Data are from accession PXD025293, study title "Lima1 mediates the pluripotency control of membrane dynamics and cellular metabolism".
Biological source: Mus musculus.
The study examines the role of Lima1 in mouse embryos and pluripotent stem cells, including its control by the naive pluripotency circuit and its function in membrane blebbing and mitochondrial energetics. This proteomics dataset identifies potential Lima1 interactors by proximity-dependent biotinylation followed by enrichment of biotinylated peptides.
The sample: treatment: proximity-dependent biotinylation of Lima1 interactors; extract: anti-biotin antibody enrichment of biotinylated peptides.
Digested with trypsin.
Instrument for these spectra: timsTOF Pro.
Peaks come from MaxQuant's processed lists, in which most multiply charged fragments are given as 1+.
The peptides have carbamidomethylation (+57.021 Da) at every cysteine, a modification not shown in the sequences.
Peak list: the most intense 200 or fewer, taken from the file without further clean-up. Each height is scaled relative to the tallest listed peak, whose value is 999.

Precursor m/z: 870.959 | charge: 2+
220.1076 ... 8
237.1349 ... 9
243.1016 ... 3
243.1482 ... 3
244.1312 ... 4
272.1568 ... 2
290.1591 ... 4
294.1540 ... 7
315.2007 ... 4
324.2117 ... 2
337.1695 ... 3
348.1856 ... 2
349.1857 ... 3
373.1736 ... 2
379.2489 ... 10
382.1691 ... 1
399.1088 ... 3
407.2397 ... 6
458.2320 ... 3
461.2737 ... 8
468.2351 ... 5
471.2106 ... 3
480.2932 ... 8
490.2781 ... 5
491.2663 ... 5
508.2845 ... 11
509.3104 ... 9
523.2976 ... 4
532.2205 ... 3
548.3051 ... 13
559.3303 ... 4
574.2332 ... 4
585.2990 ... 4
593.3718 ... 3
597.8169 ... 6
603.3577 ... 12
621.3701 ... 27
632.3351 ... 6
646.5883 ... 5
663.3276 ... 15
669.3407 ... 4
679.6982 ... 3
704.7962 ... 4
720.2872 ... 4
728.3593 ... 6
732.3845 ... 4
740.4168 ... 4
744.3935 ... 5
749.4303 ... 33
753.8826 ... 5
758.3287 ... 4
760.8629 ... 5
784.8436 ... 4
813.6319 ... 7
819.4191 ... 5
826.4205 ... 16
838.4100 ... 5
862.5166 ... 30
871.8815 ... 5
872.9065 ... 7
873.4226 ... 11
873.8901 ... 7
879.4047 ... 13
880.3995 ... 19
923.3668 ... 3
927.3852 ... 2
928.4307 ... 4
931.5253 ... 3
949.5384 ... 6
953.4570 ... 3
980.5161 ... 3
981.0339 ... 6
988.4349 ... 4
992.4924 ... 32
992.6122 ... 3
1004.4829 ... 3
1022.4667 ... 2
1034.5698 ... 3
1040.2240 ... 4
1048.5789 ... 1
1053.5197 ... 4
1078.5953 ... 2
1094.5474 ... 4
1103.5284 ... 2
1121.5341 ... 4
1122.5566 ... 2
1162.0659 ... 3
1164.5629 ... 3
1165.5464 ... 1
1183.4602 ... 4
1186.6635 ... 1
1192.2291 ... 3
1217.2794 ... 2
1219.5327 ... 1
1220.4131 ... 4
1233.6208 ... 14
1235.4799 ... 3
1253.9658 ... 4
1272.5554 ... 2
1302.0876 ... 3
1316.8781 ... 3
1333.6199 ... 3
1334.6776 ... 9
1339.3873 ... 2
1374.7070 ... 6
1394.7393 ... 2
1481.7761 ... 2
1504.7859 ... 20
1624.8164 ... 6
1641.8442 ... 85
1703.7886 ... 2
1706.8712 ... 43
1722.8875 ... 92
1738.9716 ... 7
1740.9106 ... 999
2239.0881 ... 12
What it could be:
* VHGLTLQISEDSLSNK | near certain
Formula: C74H125N21O27
Theoretical neutral mass: 1739.9054 Da
Taxon: Mus musculus
Neutral mass: 1739.903 Da
Identified fragments: 237.1349 [b2], 244.1312 [y2-NH3], 294.1540 [b3], 348.1856 [y3], 407.2397 [b4], 461.2737 [y4], 480.2932 [a5], 490.2781 [b5-H2O], 508.2845 [b5], 548.3051 [y5], 603.3577 [b6-H2O], 621.3701 [b6], 663.3276 [y6], 732.3845 [b14-NH3++], 744.3935 [y14-NH3++], 749.4303 [b7], 862.5166 [b8], 879.4047 [y8], 931.5253 [b9-H2O], 949.5384 [b9], 992.4924 [y9], 1078.5953 [b10], 1103.5284 [y10-NH3], 1233.6208 [y11], 1334.6776 [y12], 1504.7859 [y14], 1624.8164 [y15-NH3], 1641.8442 [y15], 1740.9106 [precursor]